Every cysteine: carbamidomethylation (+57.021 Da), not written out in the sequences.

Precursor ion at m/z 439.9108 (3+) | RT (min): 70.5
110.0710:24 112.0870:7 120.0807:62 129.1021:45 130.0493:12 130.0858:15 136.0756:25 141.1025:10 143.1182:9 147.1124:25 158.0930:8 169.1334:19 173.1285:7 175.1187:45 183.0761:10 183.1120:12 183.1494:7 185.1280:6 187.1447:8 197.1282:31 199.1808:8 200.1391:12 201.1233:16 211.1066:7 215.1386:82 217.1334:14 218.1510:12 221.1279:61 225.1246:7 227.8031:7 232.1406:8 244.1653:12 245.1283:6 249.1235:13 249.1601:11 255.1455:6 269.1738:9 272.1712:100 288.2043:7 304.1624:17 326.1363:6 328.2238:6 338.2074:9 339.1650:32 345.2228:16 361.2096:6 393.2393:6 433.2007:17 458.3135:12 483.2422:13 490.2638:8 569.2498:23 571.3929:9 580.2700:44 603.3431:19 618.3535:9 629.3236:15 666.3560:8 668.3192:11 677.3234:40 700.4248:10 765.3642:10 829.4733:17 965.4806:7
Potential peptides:
  ISCKEELLLGR (90%)
Mods: only the fixed ones
Precursor mass error: -1.3 ppm
Intensity explained: 13%
Bonds covered: 6 of 10
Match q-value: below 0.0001
Precursor neutral mass: 1316.711 Da
Order not fixed by the main ion series: I1-S2, C3-K4
Peaks accounted for:
m/z 112.0870: immonium R-NH3
m/z 158.0930: y1-NH3
m/z 173.1285: a2
m/z 175.1187: y1
m/z 183.1120: b2-H2O
m/z 201.1233: b2
m/z 232.1406: y2
m/z 245.1283: b4++
m/z 345.2228: y3
m/z 571.3929: y5
m/z 829.4733: y7

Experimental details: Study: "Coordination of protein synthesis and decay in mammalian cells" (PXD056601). Sample from Mus musculus. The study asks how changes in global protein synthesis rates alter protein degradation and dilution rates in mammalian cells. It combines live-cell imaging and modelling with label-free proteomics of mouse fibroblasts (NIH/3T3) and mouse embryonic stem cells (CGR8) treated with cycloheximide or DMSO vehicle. Digestion: trypsin. Instrument: Orbitrap Exploris 480; fragmentation: HCD.